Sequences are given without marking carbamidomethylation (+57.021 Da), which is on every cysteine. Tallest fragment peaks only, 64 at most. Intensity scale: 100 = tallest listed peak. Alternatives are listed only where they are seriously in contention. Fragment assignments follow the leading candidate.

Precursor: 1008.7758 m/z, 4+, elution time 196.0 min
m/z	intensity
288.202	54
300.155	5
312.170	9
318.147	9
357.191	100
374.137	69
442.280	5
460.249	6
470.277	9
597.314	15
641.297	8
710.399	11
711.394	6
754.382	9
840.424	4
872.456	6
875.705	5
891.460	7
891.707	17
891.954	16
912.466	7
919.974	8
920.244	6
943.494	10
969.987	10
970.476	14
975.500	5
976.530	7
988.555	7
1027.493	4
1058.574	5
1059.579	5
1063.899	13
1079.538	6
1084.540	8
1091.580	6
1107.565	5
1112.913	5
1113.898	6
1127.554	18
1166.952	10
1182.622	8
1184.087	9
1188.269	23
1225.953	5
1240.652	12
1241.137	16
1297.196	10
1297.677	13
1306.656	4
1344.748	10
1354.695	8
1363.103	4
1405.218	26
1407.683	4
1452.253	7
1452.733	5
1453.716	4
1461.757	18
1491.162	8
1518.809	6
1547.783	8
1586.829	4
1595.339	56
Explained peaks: y2 at 288.202; b3 at 357.191; int. PEM(ox) at 374.137; a4 at 442.280; y4 at 460.249; b4 at 470.277; y5 at 597.314; int. PEM(ox)PGL at 641.297; y6 at 710.399; y14++ at 912.466; y15++ at 969.987; y16++ at 1027.493; y27+++ at 1063.899; y9-H2O at 1079.538; y28+++ at 1112.913; y18++ at 1127.554; y19++ at 1184.087; y30+++ at 1188.269; y31+++ at 1225.953; y20++ at 1240.652; y21++ at 1297.196; y22++ at 1354.695; y23++ at 1405.218; y11 at 1407.683; y24-H2O++ at 1452.733; y24++ at 1461.757; y27-NH3++ at 1586.829; y27++ at 1595.339
ID: GWLLPEM(ox)PGLITDILLSLDDRFLYFSNWLHGDLR (very strong)
Modifications: oxidation on M7
Formula: C189H283N45O51S
Calculated mass: 4031.0655 Da
Mass error: +2.1 ppm
Protein: Methanethiol oxidase (SELENBP1, Q13228)
Taxon: Homo sapiens
Neutral mass: 4031.074 Da

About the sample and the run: Sampled organism(s): Homo sapiens. FFPE deparaffinized in xylene/ethanol; SDS/deoxycholate lysis, heat, modified FASP tryptic digestion, ethyl acetate surfactant removal; nanoLC C18 50 cm 180 min gradient, Q Exactive Plus positive mode, top-12 HCD, label-free. Sample conditions: material: colon mucosal biopsy (sigmoid colon); clinical group: healthy; treatment: snap frozen; time: 0 min before stabilization; method: label-free nanoLC-MS/MS, Q Exactive Plus, positive HCD. Cleavage enzyme: trypsin. The experiment used HCD for fragmentation.